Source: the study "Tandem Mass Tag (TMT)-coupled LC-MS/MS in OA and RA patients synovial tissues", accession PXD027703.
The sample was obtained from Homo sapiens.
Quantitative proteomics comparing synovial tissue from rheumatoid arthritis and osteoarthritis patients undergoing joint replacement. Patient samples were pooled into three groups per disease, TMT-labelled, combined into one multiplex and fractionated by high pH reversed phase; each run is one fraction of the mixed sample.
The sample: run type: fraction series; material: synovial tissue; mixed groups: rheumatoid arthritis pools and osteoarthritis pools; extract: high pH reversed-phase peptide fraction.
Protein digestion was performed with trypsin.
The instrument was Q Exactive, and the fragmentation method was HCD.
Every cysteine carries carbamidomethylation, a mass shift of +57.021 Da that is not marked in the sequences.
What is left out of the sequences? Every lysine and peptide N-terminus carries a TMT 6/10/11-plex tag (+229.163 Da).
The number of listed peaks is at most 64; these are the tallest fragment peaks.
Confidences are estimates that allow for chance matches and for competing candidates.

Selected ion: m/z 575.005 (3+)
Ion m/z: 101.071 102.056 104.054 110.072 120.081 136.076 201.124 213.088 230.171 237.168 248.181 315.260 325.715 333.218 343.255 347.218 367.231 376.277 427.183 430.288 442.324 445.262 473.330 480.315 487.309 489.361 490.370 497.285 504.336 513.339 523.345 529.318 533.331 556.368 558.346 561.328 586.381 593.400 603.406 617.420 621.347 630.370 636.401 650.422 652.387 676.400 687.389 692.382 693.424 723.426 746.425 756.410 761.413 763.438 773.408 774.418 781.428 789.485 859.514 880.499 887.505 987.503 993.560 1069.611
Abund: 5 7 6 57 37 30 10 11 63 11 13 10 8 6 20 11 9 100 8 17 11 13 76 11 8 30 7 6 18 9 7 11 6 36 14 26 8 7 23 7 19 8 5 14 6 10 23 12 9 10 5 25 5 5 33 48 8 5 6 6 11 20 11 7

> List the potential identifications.
TNLESILSYPK
Confidence: 90%

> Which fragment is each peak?
y1: 376.277
y2: 473.330
y2^2: 237.168
y4: 723.426
b2: 445.262
b3: 558.346
b4: 687.389
b5: 774.418
b6: 887.505
b5-H2O: 756.410
b8-H2O: 1069.611
a5: 746.425
a6: 859.514
E immonium: 102.056
Y immonium: 136.076
intact tag: 230.171
Likely interfering peptide: HLLGVEDLLQK, charge 3, m/z 575.02; its peaks: b2 480.315, y2 504.336, b3 593.400, y3 617.420, b4 650.422, b7 993.560